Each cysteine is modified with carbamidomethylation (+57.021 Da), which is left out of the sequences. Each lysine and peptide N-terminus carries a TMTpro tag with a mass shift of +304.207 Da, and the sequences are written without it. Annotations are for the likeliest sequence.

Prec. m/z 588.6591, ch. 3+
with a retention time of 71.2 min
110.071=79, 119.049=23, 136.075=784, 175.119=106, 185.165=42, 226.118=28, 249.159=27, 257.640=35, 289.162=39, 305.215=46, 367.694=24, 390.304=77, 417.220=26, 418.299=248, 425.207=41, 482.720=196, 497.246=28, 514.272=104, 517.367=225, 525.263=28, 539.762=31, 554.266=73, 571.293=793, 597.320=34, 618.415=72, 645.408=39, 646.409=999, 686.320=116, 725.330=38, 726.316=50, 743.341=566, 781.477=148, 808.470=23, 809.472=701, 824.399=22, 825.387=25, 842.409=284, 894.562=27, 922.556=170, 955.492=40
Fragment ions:
| m/z | ion |
|---|---|
| 175.12 | y1 +R |
| 289.16 | y2 +N |
| 417.22 | y3 +Q |
| 514.27 | y4 +P |
| 257.64 | y4^2 |
| 571.29 | y5 +G |
| 686.32 | y6 +D |
| 743.34 | y7 +G |
| 842.41 | y8 +V |
| 955.49 | y9 +L |
| 418.30 | b1 +I |
| 517.37 | b2 +V |
| 646.41 | b3 +E |
| 809.47 | b4 +Y |
| 922.56 | b5 +L |
| 497.25 | y4-NH3 |
| 554.27 | y5-NH3 |
| 725.33 | y7-H2O |
| 726.32 | y7-NH3 |
| 824.40 | y8-H2O |
| 825.39 | y8-NH3 |
| 390.30 | a1 |
| 618.42 | a3 |
| 781.48 | a4 |
| 894.56 | a5 |
| 226.12 | int PQ |
| 136.08 | imm. Y |
| 305.22 | intact tag |
Best candidate: IVEYLVGDGPQNR (confident, 99%)
PTMs: only the fixed ones
Formula: C72[13C]7H127N19[15N]2O24
Precursor mass error: +0.9 ppm
Explained intensity: 91%
Bond coverage: 12 of 12
Protein match: Endoplasmic reticulum junction formation protein lunapark (LNPK, Q9C0E8)
Residues: 259-271
Organism: Homo sapiens

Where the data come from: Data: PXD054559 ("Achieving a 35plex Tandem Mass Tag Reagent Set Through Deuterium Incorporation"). Source organism: Homo sapiens. Conditions of this sample: material: cells. Protease: trypsin. The technique used to fragment the peptides was HCD.